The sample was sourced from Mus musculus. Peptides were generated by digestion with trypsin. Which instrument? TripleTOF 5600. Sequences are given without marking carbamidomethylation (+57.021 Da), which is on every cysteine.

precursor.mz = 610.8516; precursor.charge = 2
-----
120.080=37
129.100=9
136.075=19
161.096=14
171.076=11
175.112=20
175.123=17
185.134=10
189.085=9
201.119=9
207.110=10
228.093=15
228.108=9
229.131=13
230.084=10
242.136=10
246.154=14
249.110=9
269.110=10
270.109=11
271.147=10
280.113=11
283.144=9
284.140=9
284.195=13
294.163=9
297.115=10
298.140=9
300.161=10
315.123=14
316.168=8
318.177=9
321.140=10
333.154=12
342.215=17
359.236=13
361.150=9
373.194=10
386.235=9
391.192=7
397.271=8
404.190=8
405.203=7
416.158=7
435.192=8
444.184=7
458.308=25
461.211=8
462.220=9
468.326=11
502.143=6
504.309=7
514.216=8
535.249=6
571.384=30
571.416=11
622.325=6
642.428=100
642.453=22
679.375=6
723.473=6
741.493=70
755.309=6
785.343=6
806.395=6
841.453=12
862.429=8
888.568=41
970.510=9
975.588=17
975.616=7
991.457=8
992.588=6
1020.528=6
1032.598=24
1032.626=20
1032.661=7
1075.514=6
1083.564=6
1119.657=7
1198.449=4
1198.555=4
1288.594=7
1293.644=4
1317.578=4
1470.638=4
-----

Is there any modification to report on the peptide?
No modifications to list.

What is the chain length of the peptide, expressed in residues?
12 amino acid residues.

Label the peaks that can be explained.
y2 +AR (246.154), y3 +L (359.236), y4 +V (458.308), y5 +L (571.384), y6 +A (642.428), y7 +V (741.493), y8 +F (888.568), y9 +S (975.588), y10 +G (1032.626), y11 +S (1119.657), b2 +TS (189.085), y2-NH3 (229.131), y3-NH3 (342.215), b2-H2O (171.076), b3-H2O (228.093), b4-H2O (315.123), internal VAL (284.195), internal FVA (318.177), internal GSFV (391.192), Imm-F (120.080)

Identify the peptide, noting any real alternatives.
TSGSFVALVLAR - near certain, 99%

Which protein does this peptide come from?
Cytoplasmic dynein 2 intermediate chain 1 (Dync2i1, Q8C761), residues 957 to 968.

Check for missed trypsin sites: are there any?
No missed sites.

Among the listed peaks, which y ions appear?
y2, y3, y4, y5, y6, y7, y8, y9, y10 and y11.

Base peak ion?
That peak, m/z 642.428, is y6: the last 6 residues (ALVLAR), charge 1+.